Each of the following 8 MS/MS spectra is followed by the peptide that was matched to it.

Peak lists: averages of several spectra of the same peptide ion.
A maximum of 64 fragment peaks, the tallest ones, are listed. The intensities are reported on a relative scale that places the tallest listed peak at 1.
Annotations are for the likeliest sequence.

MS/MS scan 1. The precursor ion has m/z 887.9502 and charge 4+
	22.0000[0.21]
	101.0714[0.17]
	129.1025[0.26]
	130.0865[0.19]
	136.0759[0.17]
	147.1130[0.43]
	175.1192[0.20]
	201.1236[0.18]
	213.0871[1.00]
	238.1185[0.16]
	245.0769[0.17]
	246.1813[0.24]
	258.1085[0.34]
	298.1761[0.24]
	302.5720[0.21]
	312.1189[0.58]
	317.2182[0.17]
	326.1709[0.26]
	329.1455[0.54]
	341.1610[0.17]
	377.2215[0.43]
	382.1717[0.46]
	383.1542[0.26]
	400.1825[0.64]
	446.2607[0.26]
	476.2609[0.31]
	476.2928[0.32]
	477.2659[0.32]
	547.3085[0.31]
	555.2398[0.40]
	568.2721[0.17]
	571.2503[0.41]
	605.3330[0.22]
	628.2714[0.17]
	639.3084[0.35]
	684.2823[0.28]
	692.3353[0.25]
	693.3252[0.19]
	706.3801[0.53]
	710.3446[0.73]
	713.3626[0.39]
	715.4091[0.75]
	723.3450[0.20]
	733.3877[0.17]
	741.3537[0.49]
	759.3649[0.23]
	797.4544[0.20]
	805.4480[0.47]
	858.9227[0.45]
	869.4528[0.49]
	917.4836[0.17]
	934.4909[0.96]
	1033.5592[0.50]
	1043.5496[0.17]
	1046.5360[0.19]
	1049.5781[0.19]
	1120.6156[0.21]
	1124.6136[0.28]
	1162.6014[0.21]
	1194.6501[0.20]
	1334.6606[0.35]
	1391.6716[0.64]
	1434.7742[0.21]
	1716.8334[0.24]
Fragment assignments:
147.11 → y1 +K
246.18 → y2 +V
377.22 → y3 +M
476.29 → y4 +V
605.33 → y5 +E
706.38 → y6 +T
805.45 → y7 +V
934.49 → y8 +E
1033.56 → y9 +V
1162.60 → y10 +E
1334.66 → y12 +GD
1391.67 → y13 +G
1716.83 → y16 +PDI
858.92 → y16++
258.11 → b2 +QE
329.15 → b3 +A
400.18 → b4 +A
568.27 → b6 +PA
639.31 → b7 +A
710.34 → b8 +A
129.10 → y1-H2O
130.09 → y1-NH3
312.12 → b3-NH3
382.17 → b4-H2O
383.15 → b4-NH3
692.34 → b8-H2O
693.33 → b8-NH3
101.07 → a1
201.12 → int VT
213.09 → int PD
245.08 → int DE
326.17 → int PDI
555.24 → int PDIGGD
Ranked matches:
#1 QEAAPAAAPASAAGVKEVNVPDIGGDEVEVTEVMVK	99%
Formula: C152H250N40O55S
Backbone bonds with an ion: 19 of 35

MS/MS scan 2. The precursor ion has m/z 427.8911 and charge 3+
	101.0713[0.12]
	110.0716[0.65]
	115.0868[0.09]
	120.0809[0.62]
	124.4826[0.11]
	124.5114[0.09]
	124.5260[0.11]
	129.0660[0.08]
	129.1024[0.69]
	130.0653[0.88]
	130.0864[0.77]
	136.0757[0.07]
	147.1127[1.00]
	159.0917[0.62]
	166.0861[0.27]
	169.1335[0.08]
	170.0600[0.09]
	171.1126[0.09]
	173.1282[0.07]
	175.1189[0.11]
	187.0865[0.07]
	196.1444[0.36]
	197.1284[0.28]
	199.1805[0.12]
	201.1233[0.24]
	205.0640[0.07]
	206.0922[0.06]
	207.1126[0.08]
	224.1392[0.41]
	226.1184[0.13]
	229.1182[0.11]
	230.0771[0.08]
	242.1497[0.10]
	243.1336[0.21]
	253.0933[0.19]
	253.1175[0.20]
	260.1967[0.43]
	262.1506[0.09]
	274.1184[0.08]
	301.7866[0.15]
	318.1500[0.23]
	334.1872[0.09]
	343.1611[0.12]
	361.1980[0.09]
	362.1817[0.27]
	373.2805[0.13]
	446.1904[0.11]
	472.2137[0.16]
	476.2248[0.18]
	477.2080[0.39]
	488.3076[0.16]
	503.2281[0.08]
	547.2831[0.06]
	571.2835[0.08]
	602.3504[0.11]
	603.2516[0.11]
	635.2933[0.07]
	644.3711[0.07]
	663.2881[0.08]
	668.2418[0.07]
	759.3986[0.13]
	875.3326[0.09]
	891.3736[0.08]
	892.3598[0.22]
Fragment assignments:
147.11 → y1 +K
260.20 → y2 +I
373.28 → y3 +L
488.31 → y4 +D
602.35 → y5 +N
242.15 → b2 +QI
129.10 → y1-H2O
130.09 → y1-NH3
224.14 → b2-H2O
361.20 → b3-H2O
362.18 → b3-NH3
476.22 → b4-H2O
477.21 → b4-NH3
663.29 → b5-NH3
891.37 → b7-H2O
892.36 → b7-NH3
446.19 → b7-H2O++
503.23 → b8-NH3++
101.07 → a1
201.12 → int DL-CO
229.12 → int DL
230.08 → int ND
253.09 → int HD
343.16 → int NDL
110.07 → imm(H)
159.09 → imm(W)
Ranked matches:
#1 QIHDWNDLIK	99%
Formula: C58H88N16O17
Backbone bonds with an ion: 6 of 9

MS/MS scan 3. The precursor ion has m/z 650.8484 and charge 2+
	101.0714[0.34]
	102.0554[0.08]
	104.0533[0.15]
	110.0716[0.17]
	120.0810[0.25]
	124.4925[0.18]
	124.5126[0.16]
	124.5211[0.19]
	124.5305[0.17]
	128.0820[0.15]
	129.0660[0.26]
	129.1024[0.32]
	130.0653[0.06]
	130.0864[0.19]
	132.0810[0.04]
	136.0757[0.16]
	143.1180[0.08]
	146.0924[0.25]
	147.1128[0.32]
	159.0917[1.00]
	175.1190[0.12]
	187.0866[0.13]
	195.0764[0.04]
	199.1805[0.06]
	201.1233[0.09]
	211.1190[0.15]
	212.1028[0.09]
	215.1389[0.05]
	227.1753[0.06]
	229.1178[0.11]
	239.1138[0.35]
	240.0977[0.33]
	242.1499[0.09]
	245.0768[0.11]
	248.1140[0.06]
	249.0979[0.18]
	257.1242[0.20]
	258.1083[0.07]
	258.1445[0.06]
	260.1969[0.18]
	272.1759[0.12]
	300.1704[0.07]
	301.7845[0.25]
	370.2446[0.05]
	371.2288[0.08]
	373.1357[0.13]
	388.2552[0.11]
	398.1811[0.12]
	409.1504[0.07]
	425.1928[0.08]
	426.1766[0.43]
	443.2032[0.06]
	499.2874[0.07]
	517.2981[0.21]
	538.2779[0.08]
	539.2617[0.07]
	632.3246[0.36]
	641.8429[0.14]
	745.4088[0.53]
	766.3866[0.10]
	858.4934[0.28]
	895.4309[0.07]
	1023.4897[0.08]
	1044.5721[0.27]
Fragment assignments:
147.11 → y1 +K
260.20 → y2 +L
388.26 → y3 +Q
517.30 → y4 +E
632.32 → y5 +D
745.41 → y6 +L
858.49 → y7 +L
1044.57 → y8 +W
257.12 → b2 +QQ
443.20 → b3 +W
129.10 → y1-H2O
130.09 → y1-NH3
370.24 → y3-H2O
371.23 → y3-NH3
499.29 → y4-H2O
239.11 → b2-H2O
240.10 → b2-NH3
425.19 → b3-H2O
426.18 → b3-NH3
538.28 → b4-H2O
539.26 → b4-NH3
766.39 → b6-H2O
895.43 → b7-H2O
1023.49 → b8-H2O
101.07 → a1
641.84 → precursor-H2O++
199.18 → int LL-CO
201.12 → int LD-CO
227.18 → int LL
229.12 → int LD
242.15 → int QL
245.08 → int DE
258.11 → int EQ
272.18 → int WL-CO
300.17 → int WL
373.14 → int DEQ
102.06 → imm(E)
159.09 → imm(W)
Ranked matches:
#1 QQWLLDEQLK	99%
Formula: C59H93N15O18
Backbone bonds with an ion: 8 of 9

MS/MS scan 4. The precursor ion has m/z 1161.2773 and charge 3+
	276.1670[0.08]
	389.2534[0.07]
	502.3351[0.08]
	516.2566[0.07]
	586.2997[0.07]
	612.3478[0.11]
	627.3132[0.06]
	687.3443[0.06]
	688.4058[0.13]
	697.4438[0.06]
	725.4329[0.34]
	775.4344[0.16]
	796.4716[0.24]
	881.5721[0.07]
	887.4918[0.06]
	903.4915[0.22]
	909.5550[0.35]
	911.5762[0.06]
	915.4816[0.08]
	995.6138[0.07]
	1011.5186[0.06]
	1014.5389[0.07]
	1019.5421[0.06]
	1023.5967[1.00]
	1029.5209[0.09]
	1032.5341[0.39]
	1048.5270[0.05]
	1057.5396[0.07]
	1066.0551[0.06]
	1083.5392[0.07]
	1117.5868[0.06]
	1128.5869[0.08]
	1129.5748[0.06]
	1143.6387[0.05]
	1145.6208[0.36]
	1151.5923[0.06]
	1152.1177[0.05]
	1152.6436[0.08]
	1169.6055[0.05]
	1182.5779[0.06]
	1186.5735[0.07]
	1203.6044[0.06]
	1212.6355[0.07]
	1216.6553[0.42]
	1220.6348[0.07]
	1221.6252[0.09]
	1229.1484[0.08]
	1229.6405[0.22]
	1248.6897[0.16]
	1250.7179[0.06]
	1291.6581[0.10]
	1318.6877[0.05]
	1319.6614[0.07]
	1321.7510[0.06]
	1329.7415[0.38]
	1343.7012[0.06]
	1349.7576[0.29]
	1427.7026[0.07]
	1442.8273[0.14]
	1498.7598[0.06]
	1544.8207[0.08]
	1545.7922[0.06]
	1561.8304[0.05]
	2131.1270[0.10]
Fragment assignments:
276.17 → y2 +TR
389.25 → y3 +L
502.34 → y4 +L
688.41 → y6 +GE
775.43 → y7 +S
903.49 → y8 +Q
1032.53 → y9 +E
1145.62 → y10 +L
1216.66 → y11 +A
1329.74 → y12 +L
1442.83 → y13 +I
612.35 → b6
725.43 → b7 +I
796.47 → b8 +A
909.56 → b9 +L
1023.60 → b10 +N
1349.76 → b13 +PQT
1561.83 → b15 +PD
1128.59 → y10-NH3
1544.82 → b15-NH3
697.44 → a7
881.57 → a9
995.61 → a10
1321.75 → a13
1129.57 → y10-NH3 isotope
Ranked matches:
#1 RAEIAAIALNPQTPDFN(deam)N(deam)TILALEQSGELLTR	99%
Formula: C152H249N41O52
Backbone bonds with an ion: 18 of 31

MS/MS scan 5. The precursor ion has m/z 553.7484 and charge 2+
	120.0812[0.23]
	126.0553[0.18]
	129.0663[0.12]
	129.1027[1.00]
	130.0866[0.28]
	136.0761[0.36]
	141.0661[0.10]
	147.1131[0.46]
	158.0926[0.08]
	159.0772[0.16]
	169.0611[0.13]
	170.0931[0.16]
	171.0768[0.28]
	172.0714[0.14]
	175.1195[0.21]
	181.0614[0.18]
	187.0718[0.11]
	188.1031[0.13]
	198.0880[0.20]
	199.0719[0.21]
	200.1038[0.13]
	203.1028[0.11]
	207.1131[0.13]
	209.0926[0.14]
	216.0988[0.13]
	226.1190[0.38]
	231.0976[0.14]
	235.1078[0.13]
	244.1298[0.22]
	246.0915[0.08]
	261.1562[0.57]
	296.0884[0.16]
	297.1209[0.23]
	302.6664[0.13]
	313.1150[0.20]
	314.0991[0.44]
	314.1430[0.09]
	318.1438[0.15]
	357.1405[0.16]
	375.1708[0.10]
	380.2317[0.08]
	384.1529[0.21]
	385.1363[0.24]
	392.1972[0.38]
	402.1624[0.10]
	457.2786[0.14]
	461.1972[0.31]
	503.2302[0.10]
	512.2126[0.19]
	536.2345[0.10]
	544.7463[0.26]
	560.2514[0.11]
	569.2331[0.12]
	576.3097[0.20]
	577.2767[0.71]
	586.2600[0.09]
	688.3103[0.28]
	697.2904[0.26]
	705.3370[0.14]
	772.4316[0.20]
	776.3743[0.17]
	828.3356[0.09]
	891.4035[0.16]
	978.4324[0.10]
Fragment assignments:
147.11 → y1 +K
261.16 → y2 +N
392.20 → y3 +M
577.28 → y5 +GQ
705.34 → y6 +Q
776.37 → y7 +A
891.40 → y8 +D
978.43 → y9 +S
216.10 → b2 +QS
402.16 → b4 +DA
129.10 → y1-H2O
130.09 → y1-NH3
244.13 → y2-NH3
375.17 → y3-NH3
503.23 → y4-NH3
560.25 → y5-NH3
688.31 → y6-NH3
198.09 → b2-H2O
199.07 → b2-NH3
313.12 → b3-H2O
314.10 → b3-NH3
384.15 → b4-H2O
385.14 → b4-NH3
512.21 → b5-H2O
569.23 → b6-H2O
697.29 → b7-H2O
828.34 → b8-H2O
188.10 → a2
544.75 → precursor-H2O++
159.08 → int DA-CO
187.07 → int DA
200.10 → int AQ
246.09 → int MN
314.14 → int QGQ
Ranked matches:
#1 QSDAQGQMNK	99%
Formula: C42H71N15O18S
Backbone bonds with an ion: 8 of 9

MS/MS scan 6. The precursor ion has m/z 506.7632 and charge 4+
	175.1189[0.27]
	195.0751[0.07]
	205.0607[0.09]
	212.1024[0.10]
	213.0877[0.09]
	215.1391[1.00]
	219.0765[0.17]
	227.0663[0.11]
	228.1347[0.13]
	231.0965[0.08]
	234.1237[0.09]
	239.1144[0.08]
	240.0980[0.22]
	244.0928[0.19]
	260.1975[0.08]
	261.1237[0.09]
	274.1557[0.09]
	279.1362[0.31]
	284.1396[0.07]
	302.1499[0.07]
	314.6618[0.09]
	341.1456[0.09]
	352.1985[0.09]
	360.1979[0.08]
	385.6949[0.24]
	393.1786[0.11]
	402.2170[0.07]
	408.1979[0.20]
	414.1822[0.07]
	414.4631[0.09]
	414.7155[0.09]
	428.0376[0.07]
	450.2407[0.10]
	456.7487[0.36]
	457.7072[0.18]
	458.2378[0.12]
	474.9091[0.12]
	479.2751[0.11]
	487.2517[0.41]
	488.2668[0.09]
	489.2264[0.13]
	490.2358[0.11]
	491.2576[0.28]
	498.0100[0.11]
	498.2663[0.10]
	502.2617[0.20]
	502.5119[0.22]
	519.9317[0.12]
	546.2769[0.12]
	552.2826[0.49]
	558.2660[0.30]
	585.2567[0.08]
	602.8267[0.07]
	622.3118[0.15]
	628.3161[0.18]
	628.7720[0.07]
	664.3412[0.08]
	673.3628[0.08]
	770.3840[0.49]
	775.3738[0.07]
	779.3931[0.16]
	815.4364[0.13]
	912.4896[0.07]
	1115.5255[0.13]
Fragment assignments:
175.12 → y1 +R
491.26 → y4 +SQT
628.32 → y5 +H
314.66 → y5++
1115.53 → y9
558.27 → y9++
622.31 → y10++ +K
779.39 → y14++
519.93 → y14+++
552.28 → y15+++ +P
414.46 → y15++++
770.38 → y14-H2O++
239.11 → b2-H2O
240.10 → b2-NH3
352.20 → b3-H2O
664.34 → b7-H2O
502.26 → precursor-H2O++++
502.51 → precursor-NH3++++
341.15 → int PDQ
414.72 → y15++++ isotope
Ranked matches:
#1 QQLPGTGVKPDQFHSQTR	90%
Formula: C87H138N28O28
Backbone bonds with an ion: 7 of 17

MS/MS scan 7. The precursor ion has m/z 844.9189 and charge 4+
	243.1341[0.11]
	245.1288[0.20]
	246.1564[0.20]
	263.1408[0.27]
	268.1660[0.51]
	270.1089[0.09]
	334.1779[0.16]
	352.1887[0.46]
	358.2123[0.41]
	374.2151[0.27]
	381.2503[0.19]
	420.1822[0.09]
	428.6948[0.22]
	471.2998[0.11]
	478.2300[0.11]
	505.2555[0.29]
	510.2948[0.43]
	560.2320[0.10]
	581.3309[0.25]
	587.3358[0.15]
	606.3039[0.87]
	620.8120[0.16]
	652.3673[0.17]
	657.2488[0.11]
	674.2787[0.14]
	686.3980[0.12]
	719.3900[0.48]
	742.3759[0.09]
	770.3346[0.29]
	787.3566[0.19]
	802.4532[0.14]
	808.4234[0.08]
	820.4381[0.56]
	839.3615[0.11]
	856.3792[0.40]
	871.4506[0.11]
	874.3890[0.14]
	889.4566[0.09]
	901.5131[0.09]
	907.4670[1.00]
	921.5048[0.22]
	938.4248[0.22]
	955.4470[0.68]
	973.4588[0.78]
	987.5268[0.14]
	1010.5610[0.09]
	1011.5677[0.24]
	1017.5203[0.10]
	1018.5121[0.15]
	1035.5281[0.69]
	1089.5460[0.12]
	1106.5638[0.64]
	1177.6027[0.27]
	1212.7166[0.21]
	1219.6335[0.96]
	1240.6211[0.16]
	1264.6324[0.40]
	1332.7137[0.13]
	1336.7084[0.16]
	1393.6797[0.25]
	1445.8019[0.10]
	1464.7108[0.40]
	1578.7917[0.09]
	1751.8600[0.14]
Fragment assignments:
246.16 → y2 +AR
374.22 → y3 +Q
505.26 → y4 +M
606.30 → y5 +T
719.39 → y6 +I
820.44 → y7 +T
907.47 → y8 +S
1035.53 → y9 +Q
1106.56 → y10 +A
1177.60 → y11 +A
1264.63 → y12 +S
1393.68 → y13 +E
1464.71 → y14 +A
1751.86 → y17 +SSI
560.23 → b5
889.46 → y8-H2O
1017.52 → y9-H2O
1089.55 → y10-NH3
657.25 → b6-H2O
770.33 → b7-H2O
243.13 → int LE
268.17 → int PVA
381.25 → int PVAL
510.29 → int PVALE
581.33 → int PVALEA
Ranked matches:
#1 QSSEQN(deam)LSVPVALEAASSIAESAAQSTITMQAR	90%
Formula: C139H234N40O55S
Backbone bonds with an ion: 15 of 32

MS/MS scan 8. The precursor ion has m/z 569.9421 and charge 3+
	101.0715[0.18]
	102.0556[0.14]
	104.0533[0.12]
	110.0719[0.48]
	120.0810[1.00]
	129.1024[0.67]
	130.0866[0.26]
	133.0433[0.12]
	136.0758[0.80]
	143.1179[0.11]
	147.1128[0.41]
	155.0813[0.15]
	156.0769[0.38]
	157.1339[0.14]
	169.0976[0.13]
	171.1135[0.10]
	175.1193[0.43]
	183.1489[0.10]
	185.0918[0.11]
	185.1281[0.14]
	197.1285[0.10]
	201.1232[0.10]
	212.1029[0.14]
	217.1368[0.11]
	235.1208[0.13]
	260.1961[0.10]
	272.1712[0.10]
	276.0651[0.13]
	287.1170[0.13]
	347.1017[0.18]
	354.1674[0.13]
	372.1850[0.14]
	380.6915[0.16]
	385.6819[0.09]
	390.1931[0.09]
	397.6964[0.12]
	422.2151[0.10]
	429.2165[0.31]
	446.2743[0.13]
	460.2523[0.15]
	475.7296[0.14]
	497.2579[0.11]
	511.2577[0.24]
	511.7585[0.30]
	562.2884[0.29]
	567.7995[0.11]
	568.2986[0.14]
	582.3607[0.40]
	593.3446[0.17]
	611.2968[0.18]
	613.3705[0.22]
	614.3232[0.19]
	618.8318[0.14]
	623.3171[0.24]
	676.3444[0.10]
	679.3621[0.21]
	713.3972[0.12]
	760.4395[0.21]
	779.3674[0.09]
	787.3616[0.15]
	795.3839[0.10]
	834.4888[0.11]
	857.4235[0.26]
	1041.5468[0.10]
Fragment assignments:
175.12 → y1 +R
562.29 → y8++
618.83 → y9++ +L
676.34 → y10++ +D
185.09 → a2
101.07 → imm(Q)
102.06 → imm(E)
104.05 → imm(M)
136.08 → imm(Y)
Ranked matches:
#1 Q(pyro)TSGDLYQMEQIRR	90%
Formula: C71H114N22O25S
Backbone bonds with an ion: 4 of 13

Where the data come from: The origin of the sample is Escherichia coli. The peptide ions were fragmented by HCD.